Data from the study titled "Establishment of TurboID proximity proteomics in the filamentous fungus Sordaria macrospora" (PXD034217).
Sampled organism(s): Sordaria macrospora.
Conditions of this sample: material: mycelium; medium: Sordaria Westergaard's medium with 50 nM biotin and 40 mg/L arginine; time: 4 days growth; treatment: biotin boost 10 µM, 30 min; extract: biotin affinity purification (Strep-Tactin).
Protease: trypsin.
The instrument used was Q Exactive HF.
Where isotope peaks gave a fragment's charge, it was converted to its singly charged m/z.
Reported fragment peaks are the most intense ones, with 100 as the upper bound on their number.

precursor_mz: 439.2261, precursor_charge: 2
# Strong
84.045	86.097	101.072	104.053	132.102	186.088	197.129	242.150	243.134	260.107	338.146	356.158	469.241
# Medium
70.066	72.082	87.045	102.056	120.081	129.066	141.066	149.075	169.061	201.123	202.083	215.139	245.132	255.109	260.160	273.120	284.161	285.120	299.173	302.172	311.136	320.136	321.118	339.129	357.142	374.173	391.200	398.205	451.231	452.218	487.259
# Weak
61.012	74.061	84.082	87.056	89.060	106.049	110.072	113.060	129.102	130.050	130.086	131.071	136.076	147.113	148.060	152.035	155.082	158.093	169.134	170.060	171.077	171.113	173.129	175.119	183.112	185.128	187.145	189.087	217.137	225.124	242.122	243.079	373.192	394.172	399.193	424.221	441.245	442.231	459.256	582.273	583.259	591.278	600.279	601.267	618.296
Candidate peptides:
  ANSTIMQL	99%
Modified residues: none
Monoisotopic mass: 876.4375 Da
Error: +0.2 ppm
Cleavages seen: 6 of 7
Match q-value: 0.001
Protein: Pyruvate carboxylase (SMACR_05967, A0A8S8ZUM7)
Measured neutral mass: 876.438 Da
Order not fixed by the main ion series: A1-N2
Ions assigned: imm. L/I = 86.097; imm. M = 104.053; y1 = 132.102; imm. Q-NH3 = 84.045; y2-NH3 = 243.134; imm. Q = 101.072; y2-H2O = 242.150; b4-H2O = 356.158; internal-TI-H2O = 197.129; internal-MQ = 260.107; b2 = 186.088; b5-H2O = 469.241; internal-STI-H2O = 284.161; b4 = 374.173; b2-NH3 = 169.061; y2 = 260.160; internal-STI = 302.172; b5 = 487.259; b4-NH3 = 357.142; internal-TI = 215.139; b3-H2O = 255.109; b3 = 273.120; internal-NS = 202.083; y3 = 391.200; internal-IM = 245.132; a2 = 158.093; internal-IM-CO = 217.137; y3-H2O = 373.192; internal-TI-CO = 187.145; b6-H2O = 600.279; a5 = 459.256; internal-ST-H2O = 171.077; internal-ST = 189.087; imm. T = 74.061; b6-NH3 = 601.267; imm. N = 87.056; b6 = 618.296